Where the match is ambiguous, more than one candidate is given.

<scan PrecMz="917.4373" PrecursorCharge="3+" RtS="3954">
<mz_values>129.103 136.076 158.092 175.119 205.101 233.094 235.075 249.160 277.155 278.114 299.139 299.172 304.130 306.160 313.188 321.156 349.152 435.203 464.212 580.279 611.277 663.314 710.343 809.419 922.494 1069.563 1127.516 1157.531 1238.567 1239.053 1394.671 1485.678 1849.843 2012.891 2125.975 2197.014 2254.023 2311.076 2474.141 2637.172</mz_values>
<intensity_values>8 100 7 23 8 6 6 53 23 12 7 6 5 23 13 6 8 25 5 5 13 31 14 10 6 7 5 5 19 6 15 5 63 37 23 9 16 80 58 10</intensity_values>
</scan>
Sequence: IYYGGALYPNEDRFEIADLDEMR
Chance of being right: 0.99
Runners-up: -
Chemical formula: C123H180N30O40S
Monoisotopic mass: 2749.2694 Da
Share of listed intensity explained: 84%
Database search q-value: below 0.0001
Precursor neutral mass: 2749.290 Da
Residues the ladder does not order: P9-D12, F14-D18, L19-D20
Peak labels: {"175.119": "y1", "306.160": "y2", "435.203": "y3", "663.314": "y5", "1238.567": "y10", "1394.671": "y11", "1849.843": "y15", "2012.891": "y16", "2125.975": "y17", "2197.014": "y18", "2254.023": "y19", "1127.516": "y19++", "2311.076": "y20", "2474.141": "y21", "2637.172": "y22", "277.155": "b2", "158.092": "y1-NH3", "611.277": "y10-NH3++", "249.160": "a2", "278.114": "int. YGG", "299.172": "int. GGAL", "349.152": "int. YGGA", "136.076": "Y immonium"}

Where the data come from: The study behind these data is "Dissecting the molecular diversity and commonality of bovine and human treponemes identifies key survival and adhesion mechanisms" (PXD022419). For digestion, trypsin was used. Measurements were performed with Q Exactive as the instrument.